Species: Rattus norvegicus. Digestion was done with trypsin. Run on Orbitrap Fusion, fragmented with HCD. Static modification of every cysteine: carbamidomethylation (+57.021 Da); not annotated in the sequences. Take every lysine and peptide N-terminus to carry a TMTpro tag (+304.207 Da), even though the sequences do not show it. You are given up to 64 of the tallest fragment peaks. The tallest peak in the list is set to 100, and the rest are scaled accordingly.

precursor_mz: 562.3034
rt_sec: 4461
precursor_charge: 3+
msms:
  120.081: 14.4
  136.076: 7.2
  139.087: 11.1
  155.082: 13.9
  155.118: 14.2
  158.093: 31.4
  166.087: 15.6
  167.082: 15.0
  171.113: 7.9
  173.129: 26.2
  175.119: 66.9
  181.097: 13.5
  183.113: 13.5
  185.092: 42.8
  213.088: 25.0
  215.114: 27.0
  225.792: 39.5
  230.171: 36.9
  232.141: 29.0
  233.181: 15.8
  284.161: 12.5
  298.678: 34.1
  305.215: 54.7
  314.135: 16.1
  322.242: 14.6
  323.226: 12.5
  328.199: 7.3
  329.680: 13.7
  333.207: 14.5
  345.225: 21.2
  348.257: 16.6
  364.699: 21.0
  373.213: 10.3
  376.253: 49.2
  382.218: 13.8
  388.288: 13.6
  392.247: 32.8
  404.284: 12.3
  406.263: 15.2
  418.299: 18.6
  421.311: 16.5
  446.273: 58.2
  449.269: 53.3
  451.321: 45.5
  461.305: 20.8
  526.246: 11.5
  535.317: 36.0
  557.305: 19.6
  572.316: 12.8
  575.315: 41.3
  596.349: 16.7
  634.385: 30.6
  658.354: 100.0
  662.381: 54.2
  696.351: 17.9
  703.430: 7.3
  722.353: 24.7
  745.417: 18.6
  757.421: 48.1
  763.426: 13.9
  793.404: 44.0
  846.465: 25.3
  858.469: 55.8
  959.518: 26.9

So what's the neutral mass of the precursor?
That works out to 1683.888 Da: (m/z − 1.00728) × 3.

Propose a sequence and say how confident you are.
SGNVTTVM(+15.99)ETIGR, probability 99%

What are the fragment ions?
* 175.119 = y1
* 232.141 = y2
* 345.225 = y3
* 446.273 = y4
* 575.315 = y5
* 722.353 = y6
* 392.247 = b1
* 449.269 = b2
* 662.381 = b4
* 763.426 = b5
* 158.093 = y1-NH3
* 215.114 = y2-NH3
* 328.199 = y3-NH3
* 557.305 = y5-H2O
* 658.354 = y6-CH4SO
* 757.421 = y7-CH4SO
* 858.469 = y8-CH4SO
* 959.518 = y9-CH4SO
* 745.417 = b5-H2O
* 846.465 = b6-H2O
* 535.317 = a3
* 634.385 = a4
* 305.215 = cleaved tag

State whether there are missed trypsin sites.
Zero missed sites.